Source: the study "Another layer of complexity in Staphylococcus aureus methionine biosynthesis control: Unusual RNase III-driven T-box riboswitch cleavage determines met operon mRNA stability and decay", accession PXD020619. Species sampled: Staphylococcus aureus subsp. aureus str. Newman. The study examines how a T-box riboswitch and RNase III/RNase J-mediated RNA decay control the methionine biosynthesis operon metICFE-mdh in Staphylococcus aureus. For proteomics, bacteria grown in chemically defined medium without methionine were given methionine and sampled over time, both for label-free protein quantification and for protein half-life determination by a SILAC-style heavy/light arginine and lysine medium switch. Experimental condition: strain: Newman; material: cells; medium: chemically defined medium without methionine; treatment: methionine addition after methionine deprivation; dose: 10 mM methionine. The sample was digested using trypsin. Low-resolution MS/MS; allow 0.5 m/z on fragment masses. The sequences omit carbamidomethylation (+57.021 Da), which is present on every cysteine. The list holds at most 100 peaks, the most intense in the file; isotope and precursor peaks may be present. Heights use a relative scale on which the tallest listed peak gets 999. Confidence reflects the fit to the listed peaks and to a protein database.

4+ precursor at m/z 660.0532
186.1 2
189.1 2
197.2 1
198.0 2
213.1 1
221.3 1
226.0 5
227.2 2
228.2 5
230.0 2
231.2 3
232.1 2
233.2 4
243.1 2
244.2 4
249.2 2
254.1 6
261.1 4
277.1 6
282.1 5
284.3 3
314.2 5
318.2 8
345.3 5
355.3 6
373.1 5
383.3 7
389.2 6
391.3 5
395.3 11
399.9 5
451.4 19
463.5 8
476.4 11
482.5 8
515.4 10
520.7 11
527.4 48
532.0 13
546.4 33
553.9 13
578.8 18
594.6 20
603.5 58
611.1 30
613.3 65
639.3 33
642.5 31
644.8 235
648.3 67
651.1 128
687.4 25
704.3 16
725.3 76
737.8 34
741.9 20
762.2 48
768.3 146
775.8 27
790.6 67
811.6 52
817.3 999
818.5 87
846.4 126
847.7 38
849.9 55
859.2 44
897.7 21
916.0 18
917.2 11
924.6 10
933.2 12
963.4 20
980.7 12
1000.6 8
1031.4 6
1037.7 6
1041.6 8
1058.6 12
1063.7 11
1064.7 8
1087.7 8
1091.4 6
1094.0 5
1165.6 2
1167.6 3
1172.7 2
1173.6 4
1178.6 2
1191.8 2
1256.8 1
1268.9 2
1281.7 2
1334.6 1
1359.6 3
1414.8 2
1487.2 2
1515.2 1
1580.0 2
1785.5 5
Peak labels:
* 963.4 = y7
* 546.4 = y8²⁺
* 741.9 = y11²⁺
* 790.6 = y12²⁺
* 527.4 = y12³⁺
* 847.7 = y13²⁺
* 611.1 = y14³⁺
* 725.3 = y17³⁺
* 768.3 = y18³⁺
* 817.3 = y19³⁺
* 846.4 = y20³⁺
Sequence: TSFENVEHNPYLDKFYSDFER (prob. 0.99)
Mods: none | Calculated mass: 2636.1819 Da | Precursor error: +0.7 ppm | Matched intensity: 52% | Bond coverage: 10 of 20 | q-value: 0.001 | Species: Staphylococcus aureus | Observed mass: 2636.184 Da | Order taken from the database: N5-E7, Y11-D13, F15-R21